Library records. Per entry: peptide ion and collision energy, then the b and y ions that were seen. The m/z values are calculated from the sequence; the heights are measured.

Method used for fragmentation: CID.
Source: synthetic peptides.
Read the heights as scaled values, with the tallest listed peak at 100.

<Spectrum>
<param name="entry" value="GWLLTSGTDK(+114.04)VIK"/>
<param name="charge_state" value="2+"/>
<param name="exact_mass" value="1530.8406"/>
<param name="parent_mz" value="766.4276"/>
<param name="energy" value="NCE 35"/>
<Mz>244.108 260.197 357.192 359.265 409.243 470.276 481.269 531.793 571.324 587.299 588.335 601.403 636.833 644.877 658.356 693.375 715.377 716.430 737.917 816.425 817.478 874.499 931.452 961.531 1062.579 1173.590 1175.663 1272.658 1288.747 1385.742</Mz>
<height>20 7 36 7 1 15 5 9 20 7 21 23 10 37 12 15 10 21 37 2 21 55 9 75 100 12 43 17 9 28</height>
<assignment>"b2" "y2" "b3" "y3" "y6++" "b4" "y8++" "y9++" "b5" "b10++" "y10++" "y4" "b11++" "y11++" "b6" "b12++" "b7" "y5" "y12++" "b8" "y6" "y7" "b9" "y8" "y9" "b10" "y10" "b11" "y11" "b12"</assignment>
</Spectrum>

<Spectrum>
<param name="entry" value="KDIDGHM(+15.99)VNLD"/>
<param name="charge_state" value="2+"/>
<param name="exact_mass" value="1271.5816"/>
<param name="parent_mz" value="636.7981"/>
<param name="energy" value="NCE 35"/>
<Mz>244.129 247.129 357.213 361.172 407.182 456.716 460.240 472.240 513.737 515.237 529.262 570.279 607.276 666.321 744.334 801.356 813.356 912.424 916.383 1026.467 1029.467 1144.494</Mz>
<height>2 4 3 4 2 4 1 14 40 2 5 100 4 10 2 12 6 15 5 5 4 6</height>
<assignment>"b2" "y2" "b3" "y3" "b7++" "b8++" "y4" "b4" "b9++" "y9++" "b5" "b10++" "y5" "b6" "y6" "y7" "b7" "b8" "y8" "b9" "y9" "y10"</assignment>
</Spectrum>

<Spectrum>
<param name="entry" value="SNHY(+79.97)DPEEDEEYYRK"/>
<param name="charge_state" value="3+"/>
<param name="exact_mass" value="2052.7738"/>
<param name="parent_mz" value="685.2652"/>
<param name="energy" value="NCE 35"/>
<Mz>303.214 315.174 339.141 379.695 397.629 444.217 462.150 466.277 501.730 526.672 566.251 582.171 584.185 629.341 630.773 648.706 679.299 697.198 713.228 736.812 758.383 794.250 794.759 858.327 887.426 923.293 926.857 954.341 983.878 1002.453 1052.336 1131.495 1167.363 1296.405 1357.591 1425.448</Mz>
<height>10 13 8 8 5 33 10 31 41 10 51 15 33 100 18 23 95 74 8 13 36 5 5 56 23 28 51 26 5 23 21 18 21 3 3 3</height>
<assignment>"y2" "y4++" "b3" "y5++" "b6++" "y6++" "b7++" "y3" "y7++" "b8++" "y8++" "b4" "b9++" "y4" "y9++" "b10++" "y10++" "b5" "b11++" "y11++" "y5" "b6" "b12++" "y12++" "y6" "b7" "y13++" "b14++" "y14++" "y7" "b8" "y8" "b9" "b10" "y10" "b11"</assignment>
</Spectrum>

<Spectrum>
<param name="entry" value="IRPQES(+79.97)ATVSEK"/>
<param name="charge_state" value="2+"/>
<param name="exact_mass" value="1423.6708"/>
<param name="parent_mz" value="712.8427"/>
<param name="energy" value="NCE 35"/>
<Mz>270.192 276.155 363.187 462.256 495.304 529.724 563.304 575.269 578.250 624.346 634.341 639.790 656.301 801.339 862.382 930.382 963.430 1058.440 1062.498 1149.530 1155.493 1278.573</Mz>
<height>47 4 32 8 5 3 9 2 4 16 21 2 7 6 3 2 3 12 13 1 100 6</height>
<assignment>"b2" "y2" "y3" "y4" "b4" "y9++" "y5" "b10++" "y10++" "b5" "y6" "b11++" "y11++" "y7" "b7" "y8" "b8" "y9" "b9" "b10" "y10" "b11"</assignment>
</Spectrum>

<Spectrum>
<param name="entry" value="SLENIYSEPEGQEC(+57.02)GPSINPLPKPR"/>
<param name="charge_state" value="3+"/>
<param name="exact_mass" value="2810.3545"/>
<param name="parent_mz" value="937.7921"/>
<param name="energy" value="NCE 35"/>
<Mz>411.253 444.209 497.319 557.293 588.348 668.364 707.456 720.356 807.388 821.499 825.425 889.946 1002.994 1046.510 1118.668 1128.042 1175.690 1184.584 1241.605 1306.126 1335.720</Mz>
<height>3 2 5 9 2 1 3 3 2 3 5 2 13 40 3 100 2 10 14 6 1</height>
<assignment>"y7++" "b4" "y4" "b5" "y11++" "y12++" "y6" "b6" "b7" "y7" "y15++" "y16++" "y18++" "y19++" "y10" "y20++" "y11" "y21++" "y22++" "y23++" "y12"</assignment>
</Spectrum>

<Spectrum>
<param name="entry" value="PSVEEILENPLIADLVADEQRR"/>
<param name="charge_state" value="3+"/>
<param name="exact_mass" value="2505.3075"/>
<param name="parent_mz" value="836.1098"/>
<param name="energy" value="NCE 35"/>
<Mz>284.160 413.203 493.773 542.246 588.321 655.330 748.415 768.414 774.385 805.436 869.958 897.456 926.500 983.042 986.538 1011.499 1047.563 1112.084 1161.619 1205.135</Mz>
<height>1 5 3 8 3 11 11 9 2 23 75 5 100 54 5 2 43 39 21 9</height>
<assignment>"b3" "b4" "y8++" "b5" "y4" "b6" "y13++" "b7" "y6" "y14++" "y15++" "b8" "y16++" "y17++" "y8" "b9" "y18++" "y19++" "y20++" "y21++"</assignment>
</Spectrum>

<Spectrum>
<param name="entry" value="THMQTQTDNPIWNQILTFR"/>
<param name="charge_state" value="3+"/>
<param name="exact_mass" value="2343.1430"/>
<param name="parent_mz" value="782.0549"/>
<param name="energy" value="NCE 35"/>
<Mz>268.663 300.134 322.187 325.205 364.163 370.154 389.235 423.235 446.256 472.201 498.213 529.222 536.319 539.296 577.748 595.838 599.261 634.290 644.364 649.403 701.385 727.319 758.899 777.462 809.423 828.367 848.381 873.452 891.505 904.923 923.976 943.394 961.465 1011.989 1053.526 1057.437 1077.584 1085.523 1122.055 1154.490 1190.668 1267.574 1287.721 1401.764 1453.653</Mz>
<height>1 2 21 2 2 2 3 85 4 2 8 15 65 31 32 6 4 45 31 44 26 58 15 3 2 8 49 7 72 58 9 24 87 28 7 42 100 19 2 6 6 21 6 2 2</height>
<assignment>"y4++" "b5++" "y2" "y5++" "b6++" "b3" "y6++" "y3" "y7++" "b8++" "b4" "b9++" "y4" "y8++" "b10++" "y9++" "b5" "b11++" "y10++" "y5" "y11++" "b6" "y12++" "y6" "y13++" "b7" "b14++" "y14++" "y7" "b15++" "y15++" "b8" "b16++" "b17++" "y17++" "b9" "y8" "b18++" "y18++" "b10" "y9" "b11" "y10" "y11" "b12"</assignment>
</Spectrum>

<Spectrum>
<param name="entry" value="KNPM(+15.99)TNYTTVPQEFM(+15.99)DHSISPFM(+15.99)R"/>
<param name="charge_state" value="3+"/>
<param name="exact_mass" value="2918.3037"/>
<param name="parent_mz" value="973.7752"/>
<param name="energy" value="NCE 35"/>
<Mz>495.745 566.276 626.776 653.308 700.310 702.324 764.832 766.392 853.424 877.387 926.921 965.422 990.483 1027.969 1033.951 1067.483 1077.467 1105.510 1109.501 1134.009 1166.551 1177.525 1217.046 1252.545 1339.090 1753.767</Mz>
<height>3 17 3 23 10 7 3 10 17 100 17 10 10 20 10 7 13 7 13 23 47 17 17 3 57 7</height>
<assignment>"y8++" "y4" "y10++" "y5" "y11++" "b6" "y12++" "y6" "y7" "y14++" "y15++" "b16++" "y8" "y17++" "b17++" "b9" "b18++" "y9" "y18++" "b19++" "b10" "b20++" "y20++" "y10" "y22++" "y14"</assignment>
</Spectrum>